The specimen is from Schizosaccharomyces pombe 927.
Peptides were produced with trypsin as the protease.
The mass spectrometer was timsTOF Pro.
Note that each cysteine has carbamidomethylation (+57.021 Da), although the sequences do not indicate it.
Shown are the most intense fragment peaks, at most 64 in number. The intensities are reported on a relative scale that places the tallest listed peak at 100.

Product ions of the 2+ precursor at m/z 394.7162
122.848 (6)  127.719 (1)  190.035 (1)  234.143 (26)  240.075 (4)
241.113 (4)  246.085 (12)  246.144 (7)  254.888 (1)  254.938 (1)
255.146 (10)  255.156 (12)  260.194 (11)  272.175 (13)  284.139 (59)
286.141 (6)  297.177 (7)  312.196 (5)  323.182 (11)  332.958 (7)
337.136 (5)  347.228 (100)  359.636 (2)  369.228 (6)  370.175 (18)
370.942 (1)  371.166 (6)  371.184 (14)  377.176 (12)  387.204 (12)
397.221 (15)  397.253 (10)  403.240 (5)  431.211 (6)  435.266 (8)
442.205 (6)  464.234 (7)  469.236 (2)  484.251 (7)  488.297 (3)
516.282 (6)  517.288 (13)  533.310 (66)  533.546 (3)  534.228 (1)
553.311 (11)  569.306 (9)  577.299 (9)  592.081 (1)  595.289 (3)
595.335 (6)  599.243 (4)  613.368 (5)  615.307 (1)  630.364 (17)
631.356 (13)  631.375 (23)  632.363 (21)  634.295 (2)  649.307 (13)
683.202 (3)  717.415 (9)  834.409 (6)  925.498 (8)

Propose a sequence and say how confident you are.
ASPWLSK
Chance of being right: 90%

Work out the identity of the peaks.
  234.143 y2
  347.228 y3
  387.204 WLS internal
  397.221 PWL internal
  442.205 b4
  484.251 SPWL internal
  516.282 y4-NH3
  533.310 y4
  630.364 y5